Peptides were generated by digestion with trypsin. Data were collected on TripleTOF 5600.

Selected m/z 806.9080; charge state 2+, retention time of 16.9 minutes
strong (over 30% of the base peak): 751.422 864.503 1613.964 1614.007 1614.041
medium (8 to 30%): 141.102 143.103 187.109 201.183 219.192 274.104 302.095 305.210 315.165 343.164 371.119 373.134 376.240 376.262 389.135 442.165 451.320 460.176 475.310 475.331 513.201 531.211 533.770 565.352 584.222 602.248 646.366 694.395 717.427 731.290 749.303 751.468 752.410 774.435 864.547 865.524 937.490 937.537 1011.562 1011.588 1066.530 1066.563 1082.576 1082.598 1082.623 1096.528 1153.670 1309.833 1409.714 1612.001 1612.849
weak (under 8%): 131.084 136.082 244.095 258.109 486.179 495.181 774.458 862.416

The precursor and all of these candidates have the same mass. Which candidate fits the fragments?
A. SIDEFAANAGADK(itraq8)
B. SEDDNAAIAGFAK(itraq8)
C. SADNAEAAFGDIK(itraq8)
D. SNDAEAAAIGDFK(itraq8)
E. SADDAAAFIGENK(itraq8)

The answer is E.

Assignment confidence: 99%
Peak labels:
mz,ion
751.42,y(4)
864.50,y(5)
1011.59,y(6)
1082.62,y(7)
584.22,b(7)-H2O
1153.67,y(8)
602.25,b(7)
451.32,y(1)
513.20,b(6)-H2O
749.30,b(8)
531.21,b(6)
565.35,y(2)
274.10,b(3)
442.17,b(5)-H2O
694.40,y(3)
371.12,b(4)-H2O
460.18,b(5)
389.14,b(4)
731.29,b(8)-H2O
862.42,b(9)
258.11,int(DAA)
244.10,int(EN)
131.08,a(2)